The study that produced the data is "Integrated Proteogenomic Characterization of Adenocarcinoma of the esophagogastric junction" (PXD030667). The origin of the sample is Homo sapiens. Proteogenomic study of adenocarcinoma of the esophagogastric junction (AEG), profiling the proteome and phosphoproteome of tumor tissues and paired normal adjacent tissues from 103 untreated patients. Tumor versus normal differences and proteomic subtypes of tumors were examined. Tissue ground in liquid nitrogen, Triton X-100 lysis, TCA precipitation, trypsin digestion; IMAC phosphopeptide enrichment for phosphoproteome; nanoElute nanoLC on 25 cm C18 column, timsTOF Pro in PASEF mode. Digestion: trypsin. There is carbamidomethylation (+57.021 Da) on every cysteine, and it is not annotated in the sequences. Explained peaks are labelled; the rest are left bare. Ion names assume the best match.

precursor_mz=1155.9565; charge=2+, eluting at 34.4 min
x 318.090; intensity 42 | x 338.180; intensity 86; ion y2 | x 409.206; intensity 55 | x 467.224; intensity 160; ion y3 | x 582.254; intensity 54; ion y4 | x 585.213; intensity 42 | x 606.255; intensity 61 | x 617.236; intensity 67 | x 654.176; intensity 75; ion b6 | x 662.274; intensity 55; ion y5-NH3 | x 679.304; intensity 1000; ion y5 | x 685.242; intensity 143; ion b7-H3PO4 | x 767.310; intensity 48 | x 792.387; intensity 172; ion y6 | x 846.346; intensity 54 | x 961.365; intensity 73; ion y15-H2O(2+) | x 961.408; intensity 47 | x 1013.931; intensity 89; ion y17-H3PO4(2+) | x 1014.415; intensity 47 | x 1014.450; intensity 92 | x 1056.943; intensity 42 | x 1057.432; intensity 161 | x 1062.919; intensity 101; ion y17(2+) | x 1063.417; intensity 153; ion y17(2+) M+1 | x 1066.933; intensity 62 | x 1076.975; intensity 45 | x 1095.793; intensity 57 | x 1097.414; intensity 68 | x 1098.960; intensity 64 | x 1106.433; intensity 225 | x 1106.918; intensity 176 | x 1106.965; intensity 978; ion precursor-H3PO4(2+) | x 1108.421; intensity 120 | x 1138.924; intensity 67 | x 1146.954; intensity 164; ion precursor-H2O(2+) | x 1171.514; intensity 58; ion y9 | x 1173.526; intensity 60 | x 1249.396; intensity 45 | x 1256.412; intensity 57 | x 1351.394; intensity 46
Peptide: ADGQS[Phospho]DENKDDYTIPDEYR
Confidence in the match: 98%
PTMs: phosphorylation on S5; Elemental formula: C92H136N25O43P; Theoretical neutral mass: 2309.8961 Da; Explained intensity: 65%; Cleavages seen: 8 of 18; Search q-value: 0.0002; Measured neutral mass: 2309.898 Da